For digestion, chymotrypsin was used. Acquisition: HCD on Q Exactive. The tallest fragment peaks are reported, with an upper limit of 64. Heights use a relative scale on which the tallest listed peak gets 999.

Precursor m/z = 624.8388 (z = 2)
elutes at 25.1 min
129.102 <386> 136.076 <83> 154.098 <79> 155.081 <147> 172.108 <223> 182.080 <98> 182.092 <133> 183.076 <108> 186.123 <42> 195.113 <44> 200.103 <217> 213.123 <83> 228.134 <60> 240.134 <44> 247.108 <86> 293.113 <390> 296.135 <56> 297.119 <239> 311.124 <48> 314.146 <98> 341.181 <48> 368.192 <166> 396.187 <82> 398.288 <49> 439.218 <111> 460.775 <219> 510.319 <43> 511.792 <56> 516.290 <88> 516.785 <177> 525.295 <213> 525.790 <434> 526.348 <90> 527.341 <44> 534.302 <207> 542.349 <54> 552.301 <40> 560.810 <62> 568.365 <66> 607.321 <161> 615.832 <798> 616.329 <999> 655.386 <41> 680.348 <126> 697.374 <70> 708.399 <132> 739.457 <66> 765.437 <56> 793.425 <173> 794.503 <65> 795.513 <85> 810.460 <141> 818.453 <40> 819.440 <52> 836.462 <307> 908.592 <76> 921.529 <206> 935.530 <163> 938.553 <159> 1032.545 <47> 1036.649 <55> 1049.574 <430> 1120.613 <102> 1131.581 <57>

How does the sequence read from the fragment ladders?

The precursor, m/z 624.8388 with charge state 2+, has neutral mass 1247.663 Da.

For the y series, read from the C-terminus and start from water plus a proton (19.018):
y1 182.080: +163.062 = Y
y2 311.124: +129.044 = E
y3 439.218: +128.094 = K
y4 552.301: +113.083 = L/I
y5 708.399: +156.098 = R
y6 836.462: +128.063 = Q
y7 935.530: +99.068 = V
y8 1049.574: +114.044 = N
y9 1120.613: +71.039 = A
Step from the final y ion to the whole peptide (MH+): 128.06 = Q

The b-ion series, read from the N-terminus, with a start of 1.007 (one proton):
b2 200.103: +199.096 = tentatively A + Q, order unknown
b3 314.146: +114.043 = N
b ion 697.374: +383.228 = a gap, not read here
b ion 810.460: +113.086 = L/I
b ion 938.553: +128.093 = K
(MH+ - H2O) less the final b ion: 292.11 = tentatively E + Y, order unknown

Peptide matched to the spectrum: QANVQRLKEY, computed mass 1247.662 Da. These steps cannot tell L from I.

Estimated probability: 0.99
Ions assigned: 136.076 -> imm. Y; 172.108 -> a2; 182.080 -> y1; 182.092 -> b2-H2O; 183.076 -> b2-NH3; 200.103 -> b2; 228.134 -> int(VQ); 293.113 -> y2-H2O; 296.135 -> b3-H2O; 297.119 -> b3-NH3; 311.124 -> y2; 314.146 -> b3; 396.187 -> b4-NH3; 398.288 -> int(RLK); 439.218 -> y3; 460.775 -> b8-H2O++; 516.290 -> y8-H2O++; 525.295 -> y8++; 525.790 -> b9-NH3++; 526.348 -> int(QRLK); 534.302 -> b9++; 552.301 -> y4; 560.810 -> y9++; 615.832 -> parent-H2O++; 616.329 -> parent-NH3++; 680.348 -> b6-NH3; 697.374 -> b6; 708.399 -> y5; 793.425 -> b7-NH3; 810.460 -> b7; 818.453 -> y6-H2O; 819.440 -> y6-NH3; 836.462 -> y6; 921.529 -> b8-NH3; 935.530 -> y7; 938.553 -> b8; 1032.545 -> y8-NH3; 1049.574 -> y8; 1120.613 -> y9